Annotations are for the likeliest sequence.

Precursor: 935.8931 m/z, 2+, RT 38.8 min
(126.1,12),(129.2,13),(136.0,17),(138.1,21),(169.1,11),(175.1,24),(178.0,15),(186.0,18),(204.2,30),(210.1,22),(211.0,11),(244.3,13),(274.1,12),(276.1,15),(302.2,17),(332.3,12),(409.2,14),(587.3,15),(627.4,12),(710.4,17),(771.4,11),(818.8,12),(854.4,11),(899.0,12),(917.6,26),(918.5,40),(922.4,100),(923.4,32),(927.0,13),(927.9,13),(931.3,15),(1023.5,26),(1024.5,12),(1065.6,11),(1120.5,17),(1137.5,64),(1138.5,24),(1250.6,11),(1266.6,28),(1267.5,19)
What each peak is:
y1 +R: 175.1
y3 +FS: 409.2
y6 +TAE: 710.4
y8 +PD: 922.4
y9 +T: 1023.5
y10 +N: 1137.5
y11 +E: 1266.6
y10-NH3: 1120.5
b6-H2O: 587.3
b9-H2O: 931.3
p-H2O++: 927.0
y8 isotope: 923.4
y9 isotope: 1024.5
y10 isotope: 1138.5
y11 isotope: 1267.5
Peptide: TDDGCLENTPDTAEFSR (secure)
Theoretical neutral mass: 1869.7687 Da | Precursor mass error: +1.6 ppm | Protein: Isoform 2 of Neuroendocrine protein 7B2 (SCG5, P05408-2) | Position in protein: 125-141 | Species: Homo sapiens | Measured neutral mass: 1869.772 Da | Order not shown by the fragments: T1-L6, P10-D11, T12-E14, F15-S16

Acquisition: The sample was prepared from Homo sapiens. Conditions of this sample: material: cerebrospinal fluid. Peptides were generated by digestion with trypsin. The peptide ions were fragmented by HCD; the mass spectrometer was Orbitrap Fusion Lumos. Fragment m/z values are accurate only to about 0.5.